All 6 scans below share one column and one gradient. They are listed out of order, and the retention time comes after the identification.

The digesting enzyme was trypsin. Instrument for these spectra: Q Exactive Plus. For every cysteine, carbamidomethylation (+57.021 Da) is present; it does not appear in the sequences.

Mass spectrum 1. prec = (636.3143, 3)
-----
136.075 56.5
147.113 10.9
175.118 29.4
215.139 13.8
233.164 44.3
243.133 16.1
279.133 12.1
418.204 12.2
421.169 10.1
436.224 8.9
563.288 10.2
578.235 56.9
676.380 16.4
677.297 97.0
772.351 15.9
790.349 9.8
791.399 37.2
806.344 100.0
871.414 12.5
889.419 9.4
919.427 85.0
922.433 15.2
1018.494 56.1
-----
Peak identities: y1 +R = 175.118 | y3 +NE = 418.204 | y4 +C = 578.235 | y5 +V = 677.297 | y6 +E = 806.344 | y7 +L = 919.427 | y8 +V = 1018.494 | b7 = 790.349 | b8 +V = 889.419 | b7-H2O = 772.351 | b8-H2O = 871.414 | a2 = 233.164 | LE-CO internal = 215.139 | LE internal = 243.133
ID: FIDEPTSVVLEVCNER (prob. 99%)
Retention time: 118.6 min

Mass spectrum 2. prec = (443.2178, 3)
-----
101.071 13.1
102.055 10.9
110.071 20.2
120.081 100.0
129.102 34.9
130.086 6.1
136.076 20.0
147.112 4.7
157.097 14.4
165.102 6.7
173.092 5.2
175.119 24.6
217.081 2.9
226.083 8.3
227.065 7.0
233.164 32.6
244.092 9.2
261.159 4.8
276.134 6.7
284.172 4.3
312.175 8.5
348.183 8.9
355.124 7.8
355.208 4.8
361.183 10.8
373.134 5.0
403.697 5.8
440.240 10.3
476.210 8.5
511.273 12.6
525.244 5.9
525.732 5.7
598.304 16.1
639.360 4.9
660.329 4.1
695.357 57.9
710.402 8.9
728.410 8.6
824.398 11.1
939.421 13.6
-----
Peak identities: y1 +R = 175.119 | y2 +H = 312.175 | y3 +Q = 440.240 | y4 +A = 511.273 | y5 +S = 598.304 | y6 +P = 695.357 | y6^2+ = 348.183 | y7 +E = 824.398 | y8 +D = 939.421 | b2 +LF = 261.159 | y7-H2O^2+ = 403.697 | y9-H2O^2+ = 525.244 | y9-NH3^2+ = 525.732 | a2 = 233.164 | QD internal = 244.092 | FQ internal = 276.134 | QDE-H2O internal = 355.124 | QDE internal = 373.134 | Imm-Q = 101.071 | Imm-E = 102.055 | Imm-H = 110.071 | Imm-F = 120.081
ID: LFQDEPSAQHR (prob. 99%)
Retention time: 41.0 min

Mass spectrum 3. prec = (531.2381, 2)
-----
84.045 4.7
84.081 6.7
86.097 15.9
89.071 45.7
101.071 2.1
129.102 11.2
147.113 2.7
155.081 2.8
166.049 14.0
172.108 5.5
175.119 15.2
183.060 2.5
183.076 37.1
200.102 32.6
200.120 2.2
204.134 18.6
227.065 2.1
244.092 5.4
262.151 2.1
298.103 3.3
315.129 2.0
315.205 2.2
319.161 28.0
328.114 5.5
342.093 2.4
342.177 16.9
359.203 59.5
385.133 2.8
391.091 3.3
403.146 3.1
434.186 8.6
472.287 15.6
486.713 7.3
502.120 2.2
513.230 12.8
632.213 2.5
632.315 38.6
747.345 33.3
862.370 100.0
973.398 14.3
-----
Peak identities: y1 +R = 175.119 | y2 +S = 262.151 | y3 +P = 359.203 | y4 +L = 472.287 | y5 +C = 632.315 | y6 +D = 747.345 | y7 +D = 862.370 | b2 +AQ = 200.102 | b3 +D = 315.129 | y3-NH3 = 342.177 | y8-NH3 = 973.398 | y8-H2O^2+ = 486.713 | b2-NH3 = 183.076 | b3-NH3 = 298.103 | a2 = 172.108 | QD internal = 244.092 | DDC internal = 391.091 | Imm-Q-NH3 = 84.045 | Imm-L/I = 86.097 | Imm-Q = 101.071
ID: AQDDCLPSR (prob. 99%)
Retention time: 34.5 min

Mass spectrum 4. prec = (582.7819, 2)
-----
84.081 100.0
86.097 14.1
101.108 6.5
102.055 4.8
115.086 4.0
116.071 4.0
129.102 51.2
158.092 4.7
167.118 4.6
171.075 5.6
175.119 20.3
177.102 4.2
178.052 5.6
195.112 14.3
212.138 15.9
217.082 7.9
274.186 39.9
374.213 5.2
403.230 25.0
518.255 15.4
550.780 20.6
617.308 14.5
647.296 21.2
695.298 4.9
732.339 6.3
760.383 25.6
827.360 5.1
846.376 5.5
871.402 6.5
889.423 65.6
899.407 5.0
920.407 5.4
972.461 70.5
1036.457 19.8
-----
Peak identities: y1 +R = 175.119 | y2 +V = 274.186 | y3 +E = 403.230 | y6 +LED = 760.383 | y7 +E = 889.423 | y8 +M(ox) = 1036.457 | b4 = 518.255 | b5 +E = 647.296 | y1-NH3 = 158.092 | y7-H2O = 871.402 | y8-CH4SO = 972.461 | b2-CH4SO = 212.138 | a1 = 101.108 | prec-CH4SO^2+ = 550.780 | Imm-K-NH3 = 84.081 | Imm-L/I = 86.097 | Imm-E = 102.055
ID: KM(ox)ELEDEVR (prob. 99%)
Retention time: 37.0 min

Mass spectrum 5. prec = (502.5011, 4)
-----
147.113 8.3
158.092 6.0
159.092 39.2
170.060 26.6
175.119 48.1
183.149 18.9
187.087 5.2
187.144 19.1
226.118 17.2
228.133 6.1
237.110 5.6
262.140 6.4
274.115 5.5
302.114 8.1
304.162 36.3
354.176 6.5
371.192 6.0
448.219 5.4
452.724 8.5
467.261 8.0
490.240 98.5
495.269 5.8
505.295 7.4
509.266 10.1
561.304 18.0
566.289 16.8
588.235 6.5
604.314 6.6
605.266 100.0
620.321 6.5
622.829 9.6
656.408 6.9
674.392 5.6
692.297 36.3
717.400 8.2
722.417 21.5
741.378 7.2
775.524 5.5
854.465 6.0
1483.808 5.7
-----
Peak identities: y1 +R = 175.119 | y2 +E = 304.162 | y3 +W = 490.240 | y4 +D = 605.266 | y5 +S = 692.297 | b4 = 467.261 | b6 +IH = 717.400 | b7 +H = 854.465 | b8^2+ +Y = 509.266 | b10^2+ +LN = 622.829 | y1-NH3 = 158.092 | y3-NH3^2+ = 237.110 | y4-NH3 = 588.235 | a2 = 183.149 | PQ internal = 226.118 | LN internal = 228.133 | DW internal = 302.114 | PQQ internal = 354.176 | PQQIHH internal = 741.378 | Imm-W = 159.092
ID: LPQQIHHYLNASDWER (prob. 99%)
Retention time: 90.9 min

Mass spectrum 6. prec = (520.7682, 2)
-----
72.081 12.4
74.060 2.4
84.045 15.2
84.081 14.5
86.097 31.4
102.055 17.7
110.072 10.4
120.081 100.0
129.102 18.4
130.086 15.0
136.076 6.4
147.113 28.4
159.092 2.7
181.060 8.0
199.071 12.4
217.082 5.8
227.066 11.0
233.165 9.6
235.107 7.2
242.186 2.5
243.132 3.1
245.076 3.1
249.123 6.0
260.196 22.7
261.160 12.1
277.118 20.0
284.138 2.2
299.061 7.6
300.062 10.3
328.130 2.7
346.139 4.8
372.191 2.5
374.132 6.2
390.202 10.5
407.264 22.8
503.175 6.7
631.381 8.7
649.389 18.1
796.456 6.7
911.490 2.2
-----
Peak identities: y1 +K = 147.113 | y2 +L = 260.196 | y3 +F = 407.264 | y5 +EL = 649.389 | y6 +F = 796.456 | y7 +D = 911.490 | b2 +ED = 245.076 | y1-H2O = 129.102 | y1-NH3 = 130.086 | y2-H2O = 242.186 | y5-H2O = 631.381 | b2-H2O = 227.066 | b3-H2O = 374.132 | b4-H2O = 503.175 | a1 = 102.055 | a2 = 217.082 | LF-CO internal = 233.165 | EL internal = 243.132 | FE-CO internal = 249.123 | LF internal = 261.160 | FE internal = 277.118 | FEL-H2O internal = 372.191 | FEL internal = 390.202 | Imm-E-H2O = 84.045 | Imm-K-NH3 = 84.081 | Imm-L/I = 86.097 | Imm-F = 120.081
ID: EDFELFLK (prob. 99%)
Retention time: 125.9 min